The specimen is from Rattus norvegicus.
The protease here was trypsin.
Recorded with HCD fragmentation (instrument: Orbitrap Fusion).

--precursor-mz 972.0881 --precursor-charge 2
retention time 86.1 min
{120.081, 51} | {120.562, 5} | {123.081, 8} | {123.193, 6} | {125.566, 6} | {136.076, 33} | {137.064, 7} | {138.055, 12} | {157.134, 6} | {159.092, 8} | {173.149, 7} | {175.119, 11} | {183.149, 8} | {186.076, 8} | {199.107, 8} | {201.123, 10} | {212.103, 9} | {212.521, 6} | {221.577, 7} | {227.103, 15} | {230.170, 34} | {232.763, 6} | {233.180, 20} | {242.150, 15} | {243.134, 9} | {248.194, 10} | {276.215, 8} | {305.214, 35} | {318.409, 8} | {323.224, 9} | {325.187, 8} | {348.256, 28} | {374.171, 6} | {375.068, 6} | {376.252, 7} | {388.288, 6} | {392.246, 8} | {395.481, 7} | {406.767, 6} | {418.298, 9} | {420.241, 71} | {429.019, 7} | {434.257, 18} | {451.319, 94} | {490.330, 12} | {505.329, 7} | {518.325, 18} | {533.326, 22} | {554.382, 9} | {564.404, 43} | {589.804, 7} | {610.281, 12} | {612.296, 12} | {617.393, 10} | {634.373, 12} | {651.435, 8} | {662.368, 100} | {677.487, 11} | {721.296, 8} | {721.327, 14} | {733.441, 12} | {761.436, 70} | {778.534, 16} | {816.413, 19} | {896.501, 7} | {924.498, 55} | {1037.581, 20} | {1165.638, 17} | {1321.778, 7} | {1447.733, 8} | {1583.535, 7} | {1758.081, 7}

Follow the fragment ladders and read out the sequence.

Precursor: m/z 972.0881; charge: 2+; neutral mass: 1942.162 Da.

y series from the C-terminal end, starting value H2O + H+ (19.018):
y1 451.319: +432.301 = K(+304.21)
y2 564.404: +113.085 = L/I
y3 677.487: +113.083 = L/I
y4 778.534: +101.047 = T
Step from the last y ion to MH+: 1164.63 = a stretch that the mass alone does not identify

From a start of one proton (1.007), the b ions read from the N-terminal end:
b1 420.241: +419.234 = D with the terminal +304.21
b2 533.326: +113.085 = L/I
b3 662.368: +129.042 = E
b4 761.436: +99.068 = V
b5 924.498: +163.062 = Y
b6 1037.581: +113.083 = L/I
b7 1165.638: +128.057 = Q

The matched sequence, [TMTpro]-DLEVYLQTLLK[TMTpro], has a theoretical mass of 1942.164 Da. Note that the steps do not separate L from I.

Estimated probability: 99%
Assigned peaks:
mz,ion
451.319,y1+
564.404,y2+
677.487,y3+
778.534,y4+
420.241,b1+
533.326,b2+
662.368,b3+
761.436,b4+
924.498,b5+
1037.581,b6+
1165.638,b7+
392.246,a1+
505.329,a2+
634.373,a3+
733.441,a4+
896.501,a5+
242.150,internal LQ
243.134,internal LE
136.076,Y immonium
305.214,cleaved tag